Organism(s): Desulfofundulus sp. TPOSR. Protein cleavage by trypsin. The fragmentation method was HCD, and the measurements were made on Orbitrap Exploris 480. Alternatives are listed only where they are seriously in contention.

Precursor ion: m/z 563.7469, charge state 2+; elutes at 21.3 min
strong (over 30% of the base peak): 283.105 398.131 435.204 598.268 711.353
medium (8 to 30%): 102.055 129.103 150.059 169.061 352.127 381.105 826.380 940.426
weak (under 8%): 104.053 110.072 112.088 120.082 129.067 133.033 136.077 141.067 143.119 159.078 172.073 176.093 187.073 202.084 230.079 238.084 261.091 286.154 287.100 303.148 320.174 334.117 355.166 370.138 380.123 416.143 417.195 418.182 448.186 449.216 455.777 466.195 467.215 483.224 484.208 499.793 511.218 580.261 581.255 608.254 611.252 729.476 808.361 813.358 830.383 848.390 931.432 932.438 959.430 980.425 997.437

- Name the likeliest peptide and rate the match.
  1. EGNDLYREM, probability 99%

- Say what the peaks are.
  102.055 [a1] | 104.053 [M immonium] | 112.088 [R-NH3 immonium] | 136.077 [Y immonium] | 150.059 [y1] | 159.078 [a2] | 169.061 [b2-H2O] | 172.073 [int. GN] | 187.073 [b2] | 202.084 [int. ND-CO] | 230.079 [int. ND] | 261.091 [y2-H2O] | 283.105 [b3-H2O] | 286.154 [int. RE] | 287.100 [int. GND] | 320.174 [int. YR] | 398.131 [b4-H2O] | 416.143 [b4] | 417.195 [y3-H2O] | 418.182 [y3-NH3] | 435.204 [y3] | 449.216 [int. YRE] | 511.218 [b5-H2O] | 580.261 [y4-H2O] | 598.268 [y4] | 711.353 [y5] | 826.380 [y6] | 830.383 [b7-H2O] | 848.390 [b7] | 940.426 [y7] | 959.430 [b8-H2O] | 980.425 [y8-NH3] | 997.437 [y8]

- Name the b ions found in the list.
  b2, b4 and b7.

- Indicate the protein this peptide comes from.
  ATP synthase subunit beta (atpD, A0A6N7IV67, Desulfofundulus thermobenzoicus), residues 187 to 195; number of other genes with the same peptide: 1.

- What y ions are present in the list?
  y1, y3, y4, y5, y6, y7 and y8.